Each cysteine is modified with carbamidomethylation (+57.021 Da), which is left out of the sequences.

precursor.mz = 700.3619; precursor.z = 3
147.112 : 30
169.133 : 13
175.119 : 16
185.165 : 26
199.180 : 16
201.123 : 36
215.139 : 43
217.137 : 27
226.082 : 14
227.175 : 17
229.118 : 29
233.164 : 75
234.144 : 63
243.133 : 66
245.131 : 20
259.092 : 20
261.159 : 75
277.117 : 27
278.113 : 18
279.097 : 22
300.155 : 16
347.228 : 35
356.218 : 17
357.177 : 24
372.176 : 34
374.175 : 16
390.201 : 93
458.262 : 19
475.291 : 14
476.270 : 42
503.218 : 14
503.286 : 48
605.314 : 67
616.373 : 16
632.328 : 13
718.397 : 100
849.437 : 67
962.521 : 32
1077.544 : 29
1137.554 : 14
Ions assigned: 147.112 [y1]; 234.144 [y2]; 347.228 [y3]; 476.270 [y4]; 605.314 [y5]; 718.397 [y6]; 849.437 [y7]; 962.521 [y8]; 1077.544 [y9]; 261.159 [b2]; 390.201 [b3]; 503.286 [b4]; 616.373 [b5]; 1137.554 [b9]; 458.262 [y4-H2O]; 233.164 [a2]; 475.291 [a4]; 199.180 [int. IL-CO]; 201.123 [int. LS]; 215.139 [int. EI-CO]; 217.137 [int. LM-CO]; 227.175 [int. IL]; 229.118 [int. DL]; 243.133 [int. EI]; 245.131 [int. LM]; 259.092 [int. EE]; 277.117 [int. FE]; 278.113 [int. NY]; 279.097 [int. YD]; 356.218 [int. EIL]; 357.177 [int. LEN]; 372.176 [int. LEE]; 374.175 [int. MLE]; 503.218 [int. MLEE]
Call: LFEILENYDLMLEELSK
Certainty: 0.99
Formula: C96H151N19O31S
Monoisotopic mass: 2098.0544 Da
Explained intensity: 93%
Bond coverage: 13 of 16
Protein match: Stage 0 sporulation protein A homolog (Cthe_0725, A3DDD1)
Measured neutral mass: 2098.064 Da
Stretches of unproven order: L1-F2, E6-Y8

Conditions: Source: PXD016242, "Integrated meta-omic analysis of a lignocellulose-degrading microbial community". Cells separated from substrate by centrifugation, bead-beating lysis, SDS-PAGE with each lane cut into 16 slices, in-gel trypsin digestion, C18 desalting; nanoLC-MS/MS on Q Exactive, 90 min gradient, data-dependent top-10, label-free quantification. Sample details: organism: SEM1b microbial consortium (Ruminiclostridium thermocellum, Coprothermobacter proteolyticus, Methanothermobacter thermautotrophicus and others); material: cells from culture; medium: spruce cellulose medium; time: 18 h. The proteins were cleaved with trypsin. Instrument: Q Exactive (fragmentation by HCD).